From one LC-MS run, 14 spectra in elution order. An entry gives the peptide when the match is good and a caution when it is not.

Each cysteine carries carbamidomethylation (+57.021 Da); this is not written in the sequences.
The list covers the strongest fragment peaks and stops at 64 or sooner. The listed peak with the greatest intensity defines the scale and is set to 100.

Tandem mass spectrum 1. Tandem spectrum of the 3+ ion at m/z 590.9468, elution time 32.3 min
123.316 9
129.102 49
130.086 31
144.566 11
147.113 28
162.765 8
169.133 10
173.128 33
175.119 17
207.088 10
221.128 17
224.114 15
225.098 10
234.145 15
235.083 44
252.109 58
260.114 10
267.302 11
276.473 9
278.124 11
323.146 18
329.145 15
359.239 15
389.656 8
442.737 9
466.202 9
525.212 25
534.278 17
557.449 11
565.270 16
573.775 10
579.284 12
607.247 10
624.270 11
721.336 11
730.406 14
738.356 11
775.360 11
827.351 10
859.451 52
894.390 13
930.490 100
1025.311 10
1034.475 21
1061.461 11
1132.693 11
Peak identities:
- 129.102: y1-H2O+
- 130.086: y1-NH3+
- 147.113: y1+
- 525.212: b5+
- 1034.475: y9+
- 565.270: y10-H2O++
- 234.145: y2+
- 329.145: internal-NDV
- 278.124: b3-H2O+
- 775.360: y6+
- 738.356: y13++
- 624.270: b6+
- 607.247: b6-NH3+
- 466.202: internal-HNDV
Peptide: ASHNDVIGTTHLCMSK [very likely]
Molecular formula: C72H119N23O25S2
Theoretical neutral mass: 1769.8189 Da
Bond coverage: 7 of 15
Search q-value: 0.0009
Source protein: Dysferlin, limb girdle muscular dystrophy 2B (autosomal recessive) (dysf, A0A8C4H4J8)
Residues: 489-504
Measured neutral mass: 1769.819 Da
Likely also present: NHAEELEALR [z=2] - y1+ 175.119, b2+ 252.109, b3+ 323.146, y3+ 359.239, y6+ 730.406, y7+ 859.451, b8+ 894.390, y8+ 930.490

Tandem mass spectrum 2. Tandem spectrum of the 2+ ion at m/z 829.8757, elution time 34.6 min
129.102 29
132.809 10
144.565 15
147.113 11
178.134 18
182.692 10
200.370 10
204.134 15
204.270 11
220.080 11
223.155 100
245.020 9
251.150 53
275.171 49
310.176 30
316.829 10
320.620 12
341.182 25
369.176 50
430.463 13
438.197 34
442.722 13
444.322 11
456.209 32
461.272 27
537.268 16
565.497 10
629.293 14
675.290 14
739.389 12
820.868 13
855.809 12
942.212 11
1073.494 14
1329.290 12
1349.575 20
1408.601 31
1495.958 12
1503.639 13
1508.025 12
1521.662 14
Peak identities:
- 223.155: a2+
- 251.150: b2+
- 1408.601: y12+
- 310.176: y2+
- 129.102: y1-H2O+
- 1349.575: b12+
- 629.293: y5+
- 1073.494: y9+
- 675.290: b12++
- 820.868: precursor-H2O++
- 147.113: y1+
Peptide: HIGYDNSDKGFDYK [very likely]
Molecular formula: C74H103N19O25
Theoretical neutral mass: 1657.7372 Da
Bond coverage: 5 of 13
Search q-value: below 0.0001
Source protein: S-adenosylmethionine synthase (mat1a, A0A8C4D966)
Residues: 82-95
Measured neutral mass: 1657.737 Da

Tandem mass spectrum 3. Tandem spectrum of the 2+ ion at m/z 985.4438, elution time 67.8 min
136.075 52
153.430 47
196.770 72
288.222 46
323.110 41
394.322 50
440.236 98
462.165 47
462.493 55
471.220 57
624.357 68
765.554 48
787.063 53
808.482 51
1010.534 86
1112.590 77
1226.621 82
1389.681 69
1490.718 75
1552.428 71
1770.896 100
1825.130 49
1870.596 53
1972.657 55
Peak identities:
- 440.236: y3+
- 1010.534: y9+
- 1226.621: y11+
- 1490.718: y13+
- 1389.681: y12+
- 624.357: y5+
- 136.075: imm Y
- 808.482: y7+
- 462.165: b5-H2O+
Peptide: SDGGYTYDTSDLAALHQR [very likely]
Molecular formula: C83H124N24O32
Theoretical neutral mass: 1968.8813 Da
Bond coverage: 7 of 17
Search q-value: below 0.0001
Source protein: Arginine--tRNA ligase, cytoplasmic (rars1, A0A8C4GW49)
Residues: 408-425
Measured neutral mass: 1968.873 Da

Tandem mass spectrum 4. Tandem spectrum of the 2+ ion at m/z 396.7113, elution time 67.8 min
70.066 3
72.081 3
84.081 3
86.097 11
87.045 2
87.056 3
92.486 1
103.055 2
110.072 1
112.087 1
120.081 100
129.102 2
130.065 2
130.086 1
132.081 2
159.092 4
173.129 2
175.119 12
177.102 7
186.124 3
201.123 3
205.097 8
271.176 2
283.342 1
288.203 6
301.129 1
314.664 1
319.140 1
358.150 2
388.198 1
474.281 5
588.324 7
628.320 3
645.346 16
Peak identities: no ion series assigned
Peptide: no peptide assigned
Measured neutral mass: 791.408 Da

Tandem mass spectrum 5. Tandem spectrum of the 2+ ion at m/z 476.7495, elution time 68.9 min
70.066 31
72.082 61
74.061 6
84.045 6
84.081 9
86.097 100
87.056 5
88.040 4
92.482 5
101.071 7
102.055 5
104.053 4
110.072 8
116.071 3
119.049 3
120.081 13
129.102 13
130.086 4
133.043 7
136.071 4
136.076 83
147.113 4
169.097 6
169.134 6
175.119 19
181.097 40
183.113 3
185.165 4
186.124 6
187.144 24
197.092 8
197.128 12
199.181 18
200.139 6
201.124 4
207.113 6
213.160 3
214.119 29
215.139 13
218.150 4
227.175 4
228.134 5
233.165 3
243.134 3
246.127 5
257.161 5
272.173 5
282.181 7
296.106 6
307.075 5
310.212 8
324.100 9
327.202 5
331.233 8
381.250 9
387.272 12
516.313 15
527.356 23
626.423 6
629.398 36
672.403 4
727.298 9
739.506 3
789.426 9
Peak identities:
- 86.097: imm L/I
- 136.076: imm Y
- 72.082: imm V
- 629.398: y5+
- 175.119: y1+
- 516.313: y4+
- 215.139: internal-LE-CO
- 387.272: y3+
- 324.100: b2+
- 789.426: y6+
- 133.043: imm C(cam)
- 296.106: a2+
- 84.045: imm E-H2O
- 102.055: imm E
- 257.161: y2-NH3+
- 185.165: internal-LV-CO
- 243.134: internal-LE
- 213.160: internal-LV
Peptide: YCLELVR [near certain]
Molecular formula: C42H69N11O12S
Theoretical neutral mass: 951.4848 Da
Bond coverage: 5 of 6
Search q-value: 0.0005
Source protein: NADH dehydrogenase (ubiquinone) complex I, assembly factor 6 (ndufaf6, A0A8C4DSJ1)
Residues: 45-51
Measured neutral mass: 951.484 Da
Likely also present: VNIVPVIAK [z=2] - y1+ 147.113, b2+ 214.119, y2+ 218.150, b3+ 327.202, y3+ 331.233, y5+ 527.356, y6+ 626.423, y7+ 739.506

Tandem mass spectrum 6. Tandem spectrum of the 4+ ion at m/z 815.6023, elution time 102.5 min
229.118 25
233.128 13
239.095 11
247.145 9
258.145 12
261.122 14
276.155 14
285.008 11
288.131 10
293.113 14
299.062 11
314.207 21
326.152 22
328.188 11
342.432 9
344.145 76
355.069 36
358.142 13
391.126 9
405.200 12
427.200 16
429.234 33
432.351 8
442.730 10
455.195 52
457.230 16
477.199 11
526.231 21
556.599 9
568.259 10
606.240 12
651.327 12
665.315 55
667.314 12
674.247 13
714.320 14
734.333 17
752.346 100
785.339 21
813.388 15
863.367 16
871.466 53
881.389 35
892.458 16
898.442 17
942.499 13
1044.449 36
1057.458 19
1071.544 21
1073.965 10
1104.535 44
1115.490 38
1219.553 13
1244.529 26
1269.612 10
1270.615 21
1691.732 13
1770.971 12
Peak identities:
- 752.346: y6+
- 344.145: b3+
- 665.315: y5+
- 455.195: internal-PPME
- 1115.490: y9+
- 1044.449: y8+
- 881.389: y7+
- 429.234: a4+
- 1244.529: y10+
- 229.118: b2+
- 326.152: internal-PPM
- 526.231: internal-PPMEA
- 785.339: y13++
- 1057.458: b9+
- 734.333: y6-H2O+
- 457.230: b4+
- 261.122: internal-PY
- 276.155: y2+
- 293.113: internal-YE
- 358.142: internal-PME
- 233.128: internal-PY-CO
- 258.145: y2-H2O+
- 405.200: y3+
- 477.199: internal-YESP
- 1269.612: b11+
- 568.259: y4+
Peptide: IDDIYGDQHLVCTCPPMEAYESPYEEK [near certain]
Molecular formula: C141H207N33O50S3
Theoretical neutral mass: 3258.3832 Da
Bond coverage: 15 of 26
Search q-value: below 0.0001
Source protein: Glycine cleavage system P protein (gldc, A0A8C4I757)
Residues: 1000-1026
Measured neutral mass: 3258.380 Da

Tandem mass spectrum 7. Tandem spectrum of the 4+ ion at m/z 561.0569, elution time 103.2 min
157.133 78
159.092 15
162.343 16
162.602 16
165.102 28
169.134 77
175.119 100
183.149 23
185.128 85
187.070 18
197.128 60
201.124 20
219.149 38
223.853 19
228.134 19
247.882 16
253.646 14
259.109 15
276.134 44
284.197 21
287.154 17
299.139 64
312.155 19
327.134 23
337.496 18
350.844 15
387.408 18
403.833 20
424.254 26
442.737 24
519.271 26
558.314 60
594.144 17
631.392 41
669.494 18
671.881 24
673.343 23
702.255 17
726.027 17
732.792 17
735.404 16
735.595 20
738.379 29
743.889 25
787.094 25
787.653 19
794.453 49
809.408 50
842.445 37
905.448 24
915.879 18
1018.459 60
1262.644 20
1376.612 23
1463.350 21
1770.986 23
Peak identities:
- 175.119: y1+
- 185.128: b2+
- 157.133: a2+
- 558.314: y4+
- 1018.459: y8+
- 842.445: b15++
- 424.254: internal-QPVV
- 743.889: y12++
- 673.343: y5+
- 284.197: b3+
Peptide: ALVFQPVVQLKDETDFVHR [very likely]
Molecular formula: C103H161N27O29
Theoretical neutral mass: 2240.1954 Da
Bond coverage: 7 of 18
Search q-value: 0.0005
Measured neutral mass: 2240.198 Da

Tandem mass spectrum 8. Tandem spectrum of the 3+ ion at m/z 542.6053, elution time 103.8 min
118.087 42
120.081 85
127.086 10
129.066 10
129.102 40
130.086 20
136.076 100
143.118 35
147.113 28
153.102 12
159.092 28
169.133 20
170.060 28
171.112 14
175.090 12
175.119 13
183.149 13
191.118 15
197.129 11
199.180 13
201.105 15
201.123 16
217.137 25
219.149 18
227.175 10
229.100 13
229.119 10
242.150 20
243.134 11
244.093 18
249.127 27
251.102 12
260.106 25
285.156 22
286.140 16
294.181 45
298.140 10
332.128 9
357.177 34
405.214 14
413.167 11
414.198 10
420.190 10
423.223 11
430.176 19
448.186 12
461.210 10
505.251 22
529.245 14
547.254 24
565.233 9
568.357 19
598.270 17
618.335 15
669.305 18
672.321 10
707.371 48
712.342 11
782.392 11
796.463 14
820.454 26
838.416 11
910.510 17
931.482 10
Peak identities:
- 120.081: imm F
- 707.371: y6+
- 294.181: y2+
- 129.102: y1-H2O+
- 357.177: internal-NIE
- 147.113: y1+
- 820.454: y7+
- 260.106: b2+
- 547.254: b5+
- 285.156: internal-LGN
- 130.086: y1-NH3+
- 430.176: b4-H2O+
- 529.245: b5-H2O+
- 405.214: y3-H2O+
- 448.186: b4+
- 423.223: y3+
- 414.198: internal-GNIE
- 931.482: y8-NH3+
- 420.190: a4+
Peptide: VCSTVMQLGNIEFK [near certain]
Molecular formula: C70H116N18O22S2
Theoretical neutral mass: 1624.7953 Da
Bond coverage: 8 of 13
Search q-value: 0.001
Source protein: Myosin heavy chain 11 (myh11a, A0A8C4HLP8)
Residues: 349-362
Measured neutral mass: 1624.794 Da

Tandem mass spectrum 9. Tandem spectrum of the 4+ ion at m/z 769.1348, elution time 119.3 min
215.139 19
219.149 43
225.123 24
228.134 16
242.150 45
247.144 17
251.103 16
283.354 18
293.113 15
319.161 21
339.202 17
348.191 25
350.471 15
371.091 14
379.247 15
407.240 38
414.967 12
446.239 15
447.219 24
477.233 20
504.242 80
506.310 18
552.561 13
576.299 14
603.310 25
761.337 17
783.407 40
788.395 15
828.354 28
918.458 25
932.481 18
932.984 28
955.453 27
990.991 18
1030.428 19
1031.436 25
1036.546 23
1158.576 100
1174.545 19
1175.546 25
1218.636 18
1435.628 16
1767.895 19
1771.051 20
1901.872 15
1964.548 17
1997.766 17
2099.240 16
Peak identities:
- 1158.576: y14+
- 504.242: y6+
- 242.150: internal-AAV
- 219.149: a2+
- 407.240: internal-GVIH
- 932.984: y21++ isotope
- 603.310: y7+
- 348.191: b3+
- 918.458: b8+
- 447.219: y5+
- 319.161: y3+
- 477.233: internal-FTLD
- 932.481: y21++
- 247.144: b2+
- 228.134: internal-AVG
- 576.299: b5+
Peptide: VFTLDNLDYEAEVGVIHPGGTTAAVGGADGK [very likely]
Molecular formula: C135H209N35O47
Theoretical neutral mass: 3072.5040 Da
Bond coverage: 10 of 30
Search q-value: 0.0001
Source protein: WD repeat-containing protein 1 (WDR1, E6ZG03)
Residues: 444-474
Measured neutral mass: 3072.510 Da

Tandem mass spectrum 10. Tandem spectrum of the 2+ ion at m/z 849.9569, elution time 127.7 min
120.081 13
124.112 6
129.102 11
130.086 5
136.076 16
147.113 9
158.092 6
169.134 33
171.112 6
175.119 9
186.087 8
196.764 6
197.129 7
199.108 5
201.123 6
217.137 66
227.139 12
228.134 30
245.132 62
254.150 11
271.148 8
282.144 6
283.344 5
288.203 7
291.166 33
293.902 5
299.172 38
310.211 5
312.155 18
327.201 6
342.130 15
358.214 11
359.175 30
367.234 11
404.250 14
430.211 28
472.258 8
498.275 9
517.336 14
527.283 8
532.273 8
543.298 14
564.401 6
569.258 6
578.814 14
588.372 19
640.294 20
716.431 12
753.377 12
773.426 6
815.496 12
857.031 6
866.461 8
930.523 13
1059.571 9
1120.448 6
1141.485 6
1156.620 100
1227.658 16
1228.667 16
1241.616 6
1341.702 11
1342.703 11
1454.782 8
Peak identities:
- 1156.620: y11+
- 217.137: a2+
- 245.132: b2+
- 299.172: internal-LNA
- 291.166: y3+
- 228.134: internal-LN
- 359.175: internal-MLN
- 430.211: internal-MLNA
- 640.294: internal-PEDVQA
- 588.372: y6+
- 1228.667: y12+ isotope
- 1227.658: y12+
- 342.130: internal-PED
- 404.250: y4+
- 543.298: b5+
- 578.814: y11++
- 517.336: y5+
- 930.523: y9+
- 815.496: y8+
- 716.431: y7+
- 358.214: b3+
- 129.102: y1-H2O+
- 1342.703: y13+ isotope
- 1341.702: y13+
- 1059.571: y10+
- 147.113: y1+
- 1454.782: y14+
- 472.258: b4+
- 186.087: internal-NA
- 569.258: internal-PEDVQ
- 158.092: internal-NA-CO
- 201.123: internal-IS
- 130.086: y1-NH3+
Peptide: IMLNAPEDVQALISGK [near certain]
Molecular formula: C74H127N19O24S
Theoretical neutral mass: 1697.9022 Da
Bond coverage: 13 of 15
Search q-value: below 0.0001
Source protein: PCI domain-containing protein (LOC127355769, A0A8P4K7M0)
Residues: 259-274
Measured neutral mass: 1697.899 Da

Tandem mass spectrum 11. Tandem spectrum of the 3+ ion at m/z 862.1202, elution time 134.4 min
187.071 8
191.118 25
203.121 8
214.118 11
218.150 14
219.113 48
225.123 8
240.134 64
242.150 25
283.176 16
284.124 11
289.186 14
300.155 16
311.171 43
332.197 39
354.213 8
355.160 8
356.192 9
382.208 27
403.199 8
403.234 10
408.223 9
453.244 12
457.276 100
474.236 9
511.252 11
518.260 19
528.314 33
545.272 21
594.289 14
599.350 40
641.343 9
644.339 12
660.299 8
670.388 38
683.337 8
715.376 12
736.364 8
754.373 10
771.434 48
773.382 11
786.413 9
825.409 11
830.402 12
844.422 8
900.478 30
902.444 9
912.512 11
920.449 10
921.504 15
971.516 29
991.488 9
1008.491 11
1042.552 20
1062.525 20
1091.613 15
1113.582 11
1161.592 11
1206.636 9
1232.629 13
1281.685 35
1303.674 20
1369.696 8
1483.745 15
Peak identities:
- 457.276: y5+
- 240.134: internal-AAP
- 771.434: y9+
- 219.113: b2+
- 311.171: internal-AAPA
- 599.350: y7+
- 332.197: b3+
- 670.388: y8+
- 1281.685: y15+
- 528.314: y6+
- 900.478: y10+
- 971.516: y11+
- 382.208: internal-PAAAA
- 191.118: a2+
- 242.150: internal-AAV
- 545.272: internal-PSAFAA
- 1042.552: y12+
- 1303.674: b14+
- 1062.525: b11+
- 518.260: b5+
- 300.155: internal-LAD
- 289.186: y3+
- 218.150: y2+
- 1232.629: b13+
- 511.252: internal-PAAAAE
- 1113.582: y13+
- 214.118: internal-AAA
- 284.124: internal-ADP
- 773.382: b8+
- 1161.592: b12+
- 403.234: b4+
- 920.449: b9+
- 474.236: internal-PSAFA
- 991.488: b10+
- 641.343: y15++
- 902.444: b9-H2O+
- 403.199: internal-PSAF
- 187.071: internal-AD
Peptide: AFLADPSAFAAVAAPAAAAETAAAPAAAK [near certain]
Molecular formula: C117H182N30O36
Theoretical neutral mass: 2583.3333 Da
Bond coverage: 22 of 28
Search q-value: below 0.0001
Measured neutral mass: 2583.339 Da

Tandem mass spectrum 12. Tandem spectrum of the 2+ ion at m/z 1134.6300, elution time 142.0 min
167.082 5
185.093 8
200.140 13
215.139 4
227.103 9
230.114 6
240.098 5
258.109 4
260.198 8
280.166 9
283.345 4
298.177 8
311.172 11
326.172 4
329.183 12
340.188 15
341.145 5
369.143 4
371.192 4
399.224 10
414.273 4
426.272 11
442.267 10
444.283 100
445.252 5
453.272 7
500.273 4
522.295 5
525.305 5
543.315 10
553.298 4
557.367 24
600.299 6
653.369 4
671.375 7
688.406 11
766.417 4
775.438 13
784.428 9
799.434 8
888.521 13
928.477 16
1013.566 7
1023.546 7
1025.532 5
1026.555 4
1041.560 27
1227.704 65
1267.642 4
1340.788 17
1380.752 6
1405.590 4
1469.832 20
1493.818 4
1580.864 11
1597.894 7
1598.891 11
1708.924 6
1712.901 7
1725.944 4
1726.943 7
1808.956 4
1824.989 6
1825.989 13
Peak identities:
- 444.283: y4+
- 1227.704: y11+
- 1041.560: b9+
- 557.367: y5+
- 1469.832: y13+
- 1340.788: y12+
- 928.477: b8+
- 340.188: internal-ELP
- 888.521: y8+
- 775.438: y7+
- 200.140: b2+
- 1825.989: b16+ isotope
- 329.183: b3+
- 1598.891: y14+ isotope
- 1580.864: b14+
- 426.272: y4-H2O+
- 311.172: b3-H2O+
- 688.406: y6+
- 442.267: b4+
- 543.315: b5+
- 227.103: internal-PE
- 280.166: internal-LPS-H2O
- 185.093: internal-PS
- 260.198: y2+
- 799.434: b7+
- 298.177: internal-LPS
- 1726.943: y15+ isotope
- 453.272: internal-LPEI
- 1023.546: b9-H2O+
- 671.375: b6+
- 1597.894: y14+
- 1013.566: a9+
- 1824.989: b16+
- 1380.752: b12+
- 230.114: internal-TQ
- 1708.924: y15-NH3+
- 167.082: internal-PS-H2O
- 445.252: internal-ILSM
- 240.098: internal-QE-H2O
- 525.305: b5-H2O+
- 1725.944: y15+
- 215.139: internal-LT
- 258.109: internal-QE
- 414.273: a4+
- 1493.818: b13+
- 371.192: internal-QEL
- 1026.555: y18-NH3++
- 653.369: b6-H2O+
- 1267.642: b11+
Peptide: AKELTQQELPEILSMLPSLK [near certain]
Molecular formula: C101H174N24O32S
Theoretical neutral mass: 2267.2447 Da
Bond coverage: 15 of 19
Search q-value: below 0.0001
Source protein: phosphoethanolamine N-methyltransferase (pmt, A0A8C4GPJ6)
Residues: 27-46
Measured neutral mass: 2267.245 Da

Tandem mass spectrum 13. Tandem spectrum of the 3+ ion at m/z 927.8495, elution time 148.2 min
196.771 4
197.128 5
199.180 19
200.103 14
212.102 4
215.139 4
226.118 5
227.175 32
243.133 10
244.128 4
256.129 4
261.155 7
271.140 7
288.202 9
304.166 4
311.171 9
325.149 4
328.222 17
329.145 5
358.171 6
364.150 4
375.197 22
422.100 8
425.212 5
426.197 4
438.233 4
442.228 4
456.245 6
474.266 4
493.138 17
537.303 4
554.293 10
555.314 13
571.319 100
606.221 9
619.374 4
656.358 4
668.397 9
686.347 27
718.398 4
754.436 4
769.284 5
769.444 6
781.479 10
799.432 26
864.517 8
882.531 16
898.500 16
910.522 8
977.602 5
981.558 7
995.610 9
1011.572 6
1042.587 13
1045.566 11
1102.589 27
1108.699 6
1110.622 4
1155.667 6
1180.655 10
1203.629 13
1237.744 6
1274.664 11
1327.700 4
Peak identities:
- 571.319: y5+
- 227.175: b2+
- 686.347: y6+
- 1102.589: y10+
- 799.432: y7+
- 375.197: y3+
- 199.180: a2+
- 328.222: b3+
- 882.531: b9+
- 898.500: y8+
- 200.103: internal-AQ
- 555.314: internal-PGTSLV
- 1203.629: y11+
- 1274.664: y12+
- 1045.566: y9+
- 554.293: y5-NH3+
- 243.133: internal-LE
- 311.171: internal-PVN
- 995.610: b10+
- 864.517: b9-H2O+
- 261.155: y2+
- 271.140: internal-AQA
- 456.245: internal-PGTSL
- 1108.699: b11+
- 358.171: y3-NH3+
- 1237.744: b12+
- 425.212: internal-PVNN
- 197.128: internal-PV
- 977.602: b10-H2O+
- 329.145: internal-EAQ
- 256.129: internal-TPG
- 442.228: internal-LEAQ
- 1327.700: y13-H2O+
- 215.139: internal-LT
- 244.128: y2-NH3+
- 474.266: y4+
- 426.197: internal-DPVN
- 304.166: internal-GFV
Peptide: LLTPGTSLVLLEAQAATGFVIDPVNNK [near certain]
Molecular formula: C126H209N31O39
Theoretical neutral mass: 2780.5324 Da
Bond coverage: 17 of 26
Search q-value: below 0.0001
Measured neutral mass: 2780.527 Da

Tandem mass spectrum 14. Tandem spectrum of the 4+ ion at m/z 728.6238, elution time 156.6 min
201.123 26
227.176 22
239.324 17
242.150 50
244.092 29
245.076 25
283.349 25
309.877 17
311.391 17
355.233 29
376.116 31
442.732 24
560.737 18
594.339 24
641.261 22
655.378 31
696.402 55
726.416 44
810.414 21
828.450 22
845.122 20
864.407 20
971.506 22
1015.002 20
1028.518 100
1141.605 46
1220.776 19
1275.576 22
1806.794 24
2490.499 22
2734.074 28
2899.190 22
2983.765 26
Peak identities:
- 1028.518: y10+
- 696.402: b6+
- 242.150: b2+
- 1141.605: y11+
- 726.416: y6+
- 376.116: internal-DEM
- 655.378: y5+
- 244.092: internal-DQ
- 355.233: b3+
- 245.076: internal-DE
- 971.506: y9+
- 227.176: internal-LI
- 810.414: b7-NH3+
Peptide: IQLINNMLDQVDEMIIGGGMAFTFLK [very likely]
Molecular formula: C130H211N31O38S3
Theoretical neutral mass: 2910.4693 Da
Bond coverage: 8 of 25
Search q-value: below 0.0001
Source protein: Phosphoglycerate kinase (pgk1, A0A8C4IFY6)
Residues: 222-247
Measured neutral mass: 2910.466 Da

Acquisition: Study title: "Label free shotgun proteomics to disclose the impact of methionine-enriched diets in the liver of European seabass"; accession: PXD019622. Taxon: Dicentrarchus labrax. Conditions of this sample: material: liver; time: 85 days of feeding. Cleaved with trypsin. Acquisition was done on Q Exactive.